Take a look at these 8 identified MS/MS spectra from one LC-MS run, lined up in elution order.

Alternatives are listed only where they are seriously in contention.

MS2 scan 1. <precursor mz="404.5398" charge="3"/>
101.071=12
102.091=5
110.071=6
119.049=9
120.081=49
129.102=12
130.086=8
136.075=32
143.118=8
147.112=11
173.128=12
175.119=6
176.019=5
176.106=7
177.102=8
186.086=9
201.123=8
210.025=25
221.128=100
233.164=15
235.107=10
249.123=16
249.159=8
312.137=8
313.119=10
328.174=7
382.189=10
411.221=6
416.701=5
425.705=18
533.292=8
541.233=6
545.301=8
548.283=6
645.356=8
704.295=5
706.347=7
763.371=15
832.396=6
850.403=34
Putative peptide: TFISGSAHTYK
ID confidence: 99%
Mass error: -0.5 ppm | Organism: Dictyostelium discoideum | Order not fixed by the main ion series: T1-F2, S6-A7, T9-Y10
Annotation: 147.11 is y1, 411.22 is y3, 548.28 is y4, 706.35 is y6, 763.37 is y7, 382.19 is y7(2+), 850.40 is y8, 425.71 is y8(2+), 249.12 is b2, 129.10 is y1-H2O, 130.09 is y1-NH3, 832.40 is y8-H2O, 416.70 is y8-H2O(2+), 221.13 is a2, 173.13 is int. IS-CO, 201.12 is int. IS, 110.07 is imm. H, 120.08 is imm. F, 136.08 is imm. Y

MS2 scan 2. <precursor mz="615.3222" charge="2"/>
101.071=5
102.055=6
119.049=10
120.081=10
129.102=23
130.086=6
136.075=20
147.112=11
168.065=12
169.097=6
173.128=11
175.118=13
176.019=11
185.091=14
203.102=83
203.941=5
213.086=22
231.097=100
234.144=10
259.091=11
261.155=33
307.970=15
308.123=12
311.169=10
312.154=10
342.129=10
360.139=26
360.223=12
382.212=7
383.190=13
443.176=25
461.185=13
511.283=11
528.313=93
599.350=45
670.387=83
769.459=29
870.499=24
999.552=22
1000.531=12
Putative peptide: TEETVAAPAVNK
ID confidence: 99%
Mass error: -0.1 ppm | Organism: Dictyostelium discoideum | Order not fixed by the main ion series: T1-E2, P8-A9
Annotation: 147.11 is y1, 261.16 is y2, 360.22 is y3, 528.31 is y5, 599.35 is y6, 670.39 is y7, 769.46 is y8, 870.50 is y9, 999.55 is y10, 231.10 is b2, 360.14 is b3, 461.19 is b4, 129.10 is y1-H2O, 130.09 is y1-NH3, 511.28 is y5-NH3, 213.09 is b2-H2O, 342.13 is b3-H2O, 443.18 is b4-H2O, 203.10 is a2, 169.10 is int. AP, 259.09 is int. EE, 311.17 is int. AAPA, 102.06 is imm. E

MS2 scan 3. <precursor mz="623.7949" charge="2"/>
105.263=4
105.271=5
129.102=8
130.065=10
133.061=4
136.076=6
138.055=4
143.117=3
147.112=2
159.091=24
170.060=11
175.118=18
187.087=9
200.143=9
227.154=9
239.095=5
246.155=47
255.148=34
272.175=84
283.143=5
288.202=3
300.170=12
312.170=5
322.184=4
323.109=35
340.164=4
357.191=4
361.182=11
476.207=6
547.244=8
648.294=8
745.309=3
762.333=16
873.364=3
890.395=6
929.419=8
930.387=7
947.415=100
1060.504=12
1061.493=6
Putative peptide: WIGQNTADDAR
ID confidence: 99%
Mass error: +1.1 ppm | Organism: Dictyostelium discoideum | Order not fixed by the main ion series: none
Annotation: 175.12 is y1, 246.16 is y2, 361.18 is y3, 476.21 is y4, 547.24 is y5, 648.29 is y6, 762.33 is y7, 890.40 is y8, 947.42 is y9, 1060.50 is y10, 300.17 is b2, 357.19 is b3, 745.31 is y7-NH3, 873.36 is y8-NH3, 930.39 is y9-NH3, 272.18 is a2, 159.09 is imm. W

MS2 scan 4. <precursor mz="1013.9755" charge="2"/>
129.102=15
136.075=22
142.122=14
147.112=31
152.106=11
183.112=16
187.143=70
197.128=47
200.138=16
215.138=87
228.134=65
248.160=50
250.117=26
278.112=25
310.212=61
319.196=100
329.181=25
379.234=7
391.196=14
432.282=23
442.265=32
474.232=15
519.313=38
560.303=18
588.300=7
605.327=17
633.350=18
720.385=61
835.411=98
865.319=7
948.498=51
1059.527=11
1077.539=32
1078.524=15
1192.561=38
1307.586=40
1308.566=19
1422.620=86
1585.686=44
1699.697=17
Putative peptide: LTLNYDDDEIDSNSIATK
ID confidence: 99%
Mass error: -0.7 ppm | Organism: Dictyostelium discoideum | Order not fixed by the main ion series: L1-T2, L3-N4
Annotation: 147.11 is y1, 248.16 is y2, 319.20 is y3, 432.28 is y4, 519.31 is y5, 633.35 is y6, 720.39 is y7, 835.41 is y8, 948.50 is y9, 1077.54 is y10, 1422.62 is y13, 1585.69 is y14, 215.14 is b2, 442.27 is b4, 605.33 is b5, 129.10 is y1-H2O, 1059.53 is y10-H2O, 197.13 is b2-H2O, 310.21 is b3-H2O, 588.30 is b5-NH3, 187.14 is a2, 200.14 is int. LN-CO, 228.13 is int. LN, 250.12 is int. NY-CO, 278.11 is int. NY, 329.18 is int. TLN, 391.20 is int. LNY, 136.08 is imm. Y

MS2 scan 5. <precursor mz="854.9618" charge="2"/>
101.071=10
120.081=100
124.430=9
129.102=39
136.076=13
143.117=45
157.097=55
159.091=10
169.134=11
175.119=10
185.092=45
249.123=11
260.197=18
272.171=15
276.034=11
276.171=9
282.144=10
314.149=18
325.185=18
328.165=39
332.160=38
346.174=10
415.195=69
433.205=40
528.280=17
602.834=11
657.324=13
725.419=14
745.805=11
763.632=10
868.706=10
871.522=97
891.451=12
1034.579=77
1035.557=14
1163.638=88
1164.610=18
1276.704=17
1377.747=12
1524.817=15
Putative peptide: SPFTIEYPVQSSIIK
ID confidence: 99%
Mass error: +0.4 ppm | Organism: Dictyostelium discoideum | Order not fixed by the main ion series: S1-P2, P8-I13, I14-K15
Annotation: 260.20 is y2, 871.52 is y8, 1034.58 is y9, 1163.64 is y10, 1276.70 is y11, 1377.75 is y12, 1524.82 is y13, 185.09 is b2, 332.16 is b3, 433.21 is b4, 129.10 is y1-H2O, 314.15 is b3-H2O, 415.20 is b4-H2O, 528.28 is b5-H2O, 657.32 is b6-H2O, 157.10 is a2, 249.12 is int. FT, 325.19 is int. PVQ, 328.17 is int. PFT-H2O, 346.17 is int. PFT, 101.07 is imm. Q, 120.08 is imm. F, 136.08 is imm. Y

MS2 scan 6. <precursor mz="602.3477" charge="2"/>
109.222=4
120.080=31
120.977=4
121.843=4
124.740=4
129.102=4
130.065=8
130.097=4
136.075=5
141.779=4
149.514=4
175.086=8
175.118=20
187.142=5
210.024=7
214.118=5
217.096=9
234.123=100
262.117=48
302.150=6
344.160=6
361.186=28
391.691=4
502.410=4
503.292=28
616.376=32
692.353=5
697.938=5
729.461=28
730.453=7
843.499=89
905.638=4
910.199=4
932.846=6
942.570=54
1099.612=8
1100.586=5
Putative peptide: NFVNLLTNIR
ID confidence: 99%
Mass error: +3.1 ppm | Order not fixed by the main ion series: N1-F2, T7-I9
Annotation: 175.12 is y1, 503.29 is y4, 616.38 is y5, 729.46 is y6, 843.50 is y7, 942.57 is y8, 262.12 is b2, 361.19 is b3, 344.16 is b3-NH3, 234.12 is a2, 214.12 is int. VN, 120.08 is imm. F

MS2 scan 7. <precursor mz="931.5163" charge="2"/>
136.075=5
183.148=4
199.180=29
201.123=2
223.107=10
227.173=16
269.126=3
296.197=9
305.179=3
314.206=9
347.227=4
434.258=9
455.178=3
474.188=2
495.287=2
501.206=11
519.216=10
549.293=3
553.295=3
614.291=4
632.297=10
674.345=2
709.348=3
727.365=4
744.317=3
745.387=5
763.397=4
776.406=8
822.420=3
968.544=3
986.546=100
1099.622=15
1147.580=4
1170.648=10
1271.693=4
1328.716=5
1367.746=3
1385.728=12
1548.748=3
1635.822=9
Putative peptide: LISYGGTAIPINLDSSIK
ID confidence: 99%
Mass error: -0.9 ppm | Organism: Dictyostelium discoideum | Order not fixed by the main ion series: P10-I11, N12-L13, S16-K18
Annotation: 347.23 is y3, 434.26 is y4, 549.29 is y5, 776.41 is y7, 986.55 is y9, 1099.62 is y10, 1170.65 is y11, 1271.69 is y12, 1328.72 is y13, 1385.73 is y14, 1635.82 is y16, 227.17 is b2, 314.21 is b3, 763.40 is b8, 968.54 is y9-H2O, 1367.75 is y14-H2O, 296.20 is b3-H2O, 674.35 is b7-H2O, 745.39 is b8-H2O, 199.18 is a2, 201.12 is int. IS, 553.30 is int. PINLD, 136.08 is imm. Y

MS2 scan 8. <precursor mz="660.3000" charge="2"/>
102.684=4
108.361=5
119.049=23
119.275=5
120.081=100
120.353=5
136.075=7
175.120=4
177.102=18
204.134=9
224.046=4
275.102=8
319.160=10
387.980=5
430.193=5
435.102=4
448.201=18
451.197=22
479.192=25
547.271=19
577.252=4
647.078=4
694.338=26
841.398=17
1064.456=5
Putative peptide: (pyro)-QYGFFFVEDGK
ID confidence: 99%
Mass error: -1.2 ppm | Organism: Dictyostelium discoideum | Order not fixed by the main ion series: Q1-Y2, G3-F4, G10-K11
Annotation: 204.13 is y2, 319.16 is y3, 448.20 is y4, 547.27 is y5, 694.34 is y6, 841.40 is y7, 275.10 is b2, 479.19 is b4, 430.19 is y4-H2O, 451.20 is a4, 120.08 is imm. F, 136.08 is imm. Y

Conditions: The study's record names Dictyostelium discoideum and Salmonella enterica subsp. enterica serovar Typhimurium str. 14028S. The study asks how the Salmonella Typhimurium effectors SopB and SifA remodel the Salmonella-containing vacuole in the amoeba Dictyostelium discoideum. Fractions enriched in the vacuoles were isolated from amoebae infected with wild-type, sopB or sifA bacteria and analysed by gel-fractionated shotgun proteomics. Recorded for this sample: fraction: gel slice 1. Digestion: trypsin. Recorded with HCD fragmentation (instrument: Q Exactive).